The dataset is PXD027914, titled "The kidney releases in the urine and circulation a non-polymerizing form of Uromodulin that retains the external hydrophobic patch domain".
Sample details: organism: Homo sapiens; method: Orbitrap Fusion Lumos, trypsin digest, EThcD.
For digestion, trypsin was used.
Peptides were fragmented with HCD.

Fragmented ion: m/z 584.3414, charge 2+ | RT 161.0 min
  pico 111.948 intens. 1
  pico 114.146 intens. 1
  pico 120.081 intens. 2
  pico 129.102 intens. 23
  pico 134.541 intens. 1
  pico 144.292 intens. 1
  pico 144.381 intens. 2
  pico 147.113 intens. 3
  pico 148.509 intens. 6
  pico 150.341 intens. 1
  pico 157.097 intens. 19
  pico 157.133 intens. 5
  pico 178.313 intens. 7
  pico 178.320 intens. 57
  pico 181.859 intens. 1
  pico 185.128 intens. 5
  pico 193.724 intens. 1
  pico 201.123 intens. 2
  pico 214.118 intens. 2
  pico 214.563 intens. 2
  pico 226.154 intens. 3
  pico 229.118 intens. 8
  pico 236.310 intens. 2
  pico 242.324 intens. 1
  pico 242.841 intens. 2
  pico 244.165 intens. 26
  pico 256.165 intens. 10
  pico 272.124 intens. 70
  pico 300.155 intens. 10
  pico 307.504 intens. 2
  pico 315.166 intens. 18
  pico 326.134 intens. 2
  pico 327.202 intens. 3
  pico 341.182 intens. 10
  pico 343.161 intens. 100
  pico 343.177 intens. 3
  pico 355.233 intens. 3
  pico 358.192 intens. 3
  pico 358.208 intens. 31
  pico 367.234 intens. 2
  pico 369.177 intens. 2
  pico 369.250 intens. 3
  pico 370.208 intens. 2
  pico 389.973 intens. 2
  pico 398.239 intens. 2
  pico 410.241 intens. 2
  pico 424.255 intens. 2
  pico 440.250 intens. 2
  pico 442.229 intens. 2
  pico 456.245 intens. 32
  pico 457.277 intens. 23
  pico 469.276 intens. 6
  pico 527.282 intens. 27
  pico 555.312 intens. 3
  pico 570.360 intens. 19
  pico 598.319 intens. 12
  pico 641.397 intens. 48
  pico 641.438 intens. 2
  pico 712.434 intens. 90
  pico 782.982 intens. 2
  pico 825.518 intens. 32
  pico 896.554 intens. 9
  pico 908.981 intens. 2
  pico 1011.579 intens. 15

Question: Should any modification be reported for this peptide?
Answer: Yes, it is modified: carbamylation on the N-terminus.

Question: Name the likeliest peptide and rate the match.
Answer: {"[Carbamyl]-LDALAAIVNPK": 0.90}

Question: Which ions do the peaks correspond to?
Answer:
y1+ +K 147.113
y2+ +P 244.165
y3+ +N 358.208
y4+ +V 457.277
y5+ +I 570.360
y6+ +A 641.397
y7+ +A 712.434
y8+ +L 825.518
y9+ +A 896.554
y10+ +D 1011.579
b1+ +[Carbamyl]-L 157.097
b2+ +D 272.124
b3+ +A 343.161
b4+ +L 456.245
b5+ +A 527.282
b6+ +A 598.319
y2-H2O+ 226.154
y3-NH3+ 341.182
y4-NH3+ 440.250
a1+ 129.102
a3+ 315.166
internal-AL-CO 157.133
internal-AL 185.128
internal-VN 214.118
internal-ALA 256.165
internal-DAL 300.155
internal-IVN 327.202
internal-AAIV 355.233
internal-LAAI 369.250
internal-AIVN 398.239
internal-IVNP 424.255

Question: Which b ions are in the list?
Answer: b1, b2, b3, b4, b5 and b6.

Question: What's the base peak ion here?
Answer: m/z: 343.161 | Ion: b3+ | Description: the first 3 residues (LDA), charge 1+